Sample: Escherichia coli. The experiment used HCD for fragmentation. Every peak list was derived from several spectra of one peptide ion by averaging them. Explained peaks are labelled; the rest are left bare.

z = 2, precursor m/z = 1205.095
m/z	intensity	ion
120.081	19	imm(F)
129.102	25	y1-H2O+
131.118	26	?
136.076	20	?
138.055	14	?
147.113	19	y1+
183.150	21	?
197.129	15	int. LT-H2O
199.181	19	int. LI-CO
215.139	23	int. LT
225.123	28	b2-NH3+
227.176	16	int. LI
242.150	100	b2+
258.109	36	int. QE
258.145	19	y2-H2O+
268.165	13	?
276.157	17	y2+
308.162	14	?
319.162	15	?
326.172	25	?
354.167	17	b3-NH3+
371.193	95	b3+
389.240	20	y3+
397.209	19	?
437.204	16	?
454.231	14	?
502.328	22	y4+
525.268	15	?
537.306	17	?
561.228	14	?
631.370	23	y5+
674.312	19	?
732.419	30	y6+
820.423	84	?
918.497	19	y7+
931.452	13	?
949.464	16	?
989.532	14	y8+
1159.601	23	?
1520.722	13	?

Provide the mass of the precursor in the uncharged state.
That works out to 2408.175 Da: (m/z − 1.00728) × 2.

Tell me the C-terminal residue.
Residue: lysine (K).

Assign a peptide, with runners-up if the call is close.
  LQELTASFNAESEAWTELIEK: 99%

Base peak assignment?
m/z 242.150 corresponds to b2+, i.e. the first 2 residues (LQ), charge 1+.